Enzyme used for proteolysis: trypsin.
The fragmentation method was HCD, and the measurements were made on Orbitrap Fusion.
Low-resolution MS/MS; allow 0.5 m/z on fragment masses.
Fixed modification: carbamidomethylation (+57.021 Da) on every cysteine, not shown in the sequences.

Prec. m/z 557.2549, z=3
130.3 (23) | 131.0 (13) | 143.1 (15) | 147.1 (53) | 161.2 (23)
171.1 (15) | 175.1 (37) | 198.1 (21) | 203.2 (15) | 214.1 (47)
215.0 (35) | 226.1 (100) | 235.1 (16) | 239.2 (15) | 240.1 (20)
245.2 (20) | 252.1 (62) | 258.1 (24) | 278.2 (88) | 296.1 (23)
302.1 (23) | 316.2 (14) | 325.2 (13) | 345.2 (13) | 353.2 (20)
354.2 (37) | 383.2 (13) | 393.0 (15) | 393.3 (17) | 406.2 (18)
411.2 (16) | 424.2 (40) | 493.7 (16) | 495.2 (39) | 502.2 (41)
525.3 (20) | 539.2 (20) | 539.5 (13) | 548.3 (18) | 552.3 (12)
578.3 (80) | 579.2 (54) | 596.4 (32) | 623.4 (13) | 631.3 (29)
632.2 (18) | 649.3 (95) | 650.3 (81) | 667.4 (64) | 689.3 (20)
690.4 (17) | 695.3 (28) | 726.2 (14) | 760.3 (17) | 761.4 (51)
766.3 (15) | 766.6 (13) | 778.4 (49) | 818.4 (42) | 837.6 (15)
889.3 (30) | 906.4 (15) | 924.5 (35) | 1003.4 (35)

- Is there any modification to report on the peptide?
  No, there is none to report.

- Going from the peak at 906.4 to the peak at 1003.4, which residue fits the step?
  A residue mass of 97.1, that of proline (P), matches the observed gap of 97.0.

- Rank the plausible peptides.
  NHTAATAPQQAGEDMK
Conf.: 99%
Runners-up: none

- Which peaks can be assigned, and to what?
  147.1 [y1]; 235.1 [b2-NH3]; 252.1 [b2]; 278.2 [y2]; 325.2 [a3]; 353.2 [b3]; 393.3 [y3]; 406.2 [b4-H2O]; 424.2 [b4]; 495.2 [b5]; 502.2 [y9++]; 578.3 [b6-H2O]; 579.2 [y5]; 596.4 [b6]; 649.3 [b7-H2O]; 650.3 [y6]; 667.4 [b7]; 760.3 [y7-H2O]; 778.4 [y7]; 906.4 [y8]; 1003.4 [y9]

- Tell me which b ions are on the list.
  b2, b3, b4, b5, b6 and b7.

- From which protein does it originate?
  EF-hand domain-containing protein (AB1Y20_002541, A0AB34JC44), residues 97 to 112.